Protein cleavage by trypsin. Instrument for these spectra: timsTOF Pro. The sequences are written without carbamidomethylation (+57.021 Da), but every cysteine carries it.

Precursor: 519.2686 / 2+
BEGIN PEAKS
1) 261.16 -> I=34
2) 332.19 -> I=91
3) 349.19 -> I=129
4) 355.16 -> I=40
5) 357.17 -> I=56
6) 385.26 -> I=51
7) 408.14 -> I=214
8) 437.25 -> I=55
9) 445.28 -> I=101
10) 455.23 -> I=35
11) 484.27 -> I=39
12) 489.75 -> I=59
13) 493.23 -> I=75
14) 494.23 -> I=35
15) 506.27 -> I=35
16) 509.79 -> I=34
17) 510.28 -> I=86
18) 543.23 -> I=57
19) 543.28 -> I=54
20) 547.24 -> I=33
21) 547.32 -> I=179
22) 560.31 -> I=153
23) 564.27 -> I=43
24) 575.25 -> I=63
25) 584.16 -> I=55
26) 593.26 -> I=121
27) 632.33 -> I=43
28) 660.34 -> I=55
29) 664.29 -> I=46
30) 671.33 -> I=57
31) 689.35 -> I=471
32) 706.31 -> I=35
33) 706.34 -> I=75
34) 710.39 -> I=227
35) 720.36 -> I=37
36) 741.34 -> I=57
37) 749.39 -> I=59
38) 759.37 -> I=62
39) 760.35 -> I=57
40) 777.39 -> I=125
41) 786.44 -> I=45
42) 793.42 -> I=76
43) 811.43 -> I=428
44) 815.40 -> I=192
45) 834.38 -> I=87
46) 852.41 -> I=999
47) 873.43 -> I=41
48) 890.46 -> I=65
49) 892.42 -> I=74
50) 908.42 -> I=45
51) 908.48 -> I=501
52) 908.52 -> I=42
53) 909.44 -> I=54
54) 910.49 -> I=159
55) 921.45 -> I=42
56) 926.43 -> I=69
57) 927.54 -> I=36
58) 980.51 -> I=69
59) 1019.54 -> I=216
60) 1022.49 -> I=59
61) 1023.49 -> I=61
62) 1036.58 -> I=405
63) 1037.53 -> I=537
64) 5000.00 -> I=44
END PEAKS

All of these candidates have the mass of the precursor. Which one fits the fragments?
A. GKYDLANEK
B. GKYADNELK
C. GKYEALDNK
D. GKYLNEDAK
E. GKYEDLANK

E - GKYEDLANK.

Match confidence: very high
Marked peaks:
261.16 y2
332.19 y3
445.28 y4
560.31 y5
689.35 y6
852.41 y7
980.51 y8
349.19 b3
593.26 b5
706.34 b6
777.39 b7
543.28 y5-NH3
671.33 y6-H2O
575.25 b5-H2O
759.37 b7-H2O
760.35 b7-NH3
749.39 a7
1037.53 precursor
408.14 int(YED)